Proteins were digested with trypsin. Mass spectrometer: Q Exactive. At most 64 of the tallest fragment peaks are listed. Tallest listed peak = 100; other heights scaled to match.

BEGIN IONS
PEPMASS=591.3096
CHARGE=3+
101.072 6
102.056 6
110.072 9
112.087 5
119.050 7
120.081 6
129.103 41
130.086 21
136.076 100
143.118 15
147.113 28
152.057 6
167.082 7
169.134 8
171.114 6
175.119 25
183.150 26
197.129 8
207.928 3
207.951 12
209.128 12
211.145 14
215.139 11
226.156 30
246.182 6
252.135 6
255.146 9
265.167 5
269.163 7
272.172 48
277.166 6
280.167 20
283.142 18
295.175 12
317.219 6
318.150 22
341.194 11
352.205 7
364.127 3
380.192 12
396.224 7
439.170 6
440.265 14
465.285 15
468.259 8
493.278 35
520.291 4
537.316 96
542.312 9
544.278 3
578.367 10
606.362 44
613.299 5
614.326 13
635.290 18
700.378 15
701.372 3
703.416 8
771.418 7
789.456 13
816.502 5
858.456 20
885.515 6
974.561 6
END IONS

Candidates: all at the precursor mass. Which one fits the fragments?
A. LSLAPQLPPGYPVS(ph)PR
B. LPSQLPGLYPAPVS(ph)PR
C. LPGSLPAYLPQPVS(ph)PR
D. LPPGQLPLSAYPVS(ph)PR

Final answer: D, LPPGQLPLSAYPVS(ph)PR. Ion types: b and y; matched: 6 for A, 6 for B, 6 for C and 11 for D.

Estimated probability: 0.99
Assignments: imm(Q) 101.072, imm(R-NH3) 112.087, imm(Y) 136.076, PV-CO internal 169.134, y1 175.119, a2 183.150, PV internal 197.129, b2 211.145, PPG internal 252.135, y2-NH3 255.146, y5-H3PO4++ 269.163, y2 272.172, PGQ internal 283.142, y5++ 318.150, y3-H3PO4 341.194, PVS(ph) internal 364.127, PPGQ internal 380.192, PGQL internal 396.224, y3 439.170, y4-H3PO4 440.265, a5 465.285, b5 493.278, y5-H3PO4 537.316, a6 578.367, b6 606.362, y5 635.290, y6-H3PO4 700.378, b7 703.416, y7-H3PO4 771.418, b8 816.502, y8-H3PO4 858.456, b9-H2O 885.515, b10 974.561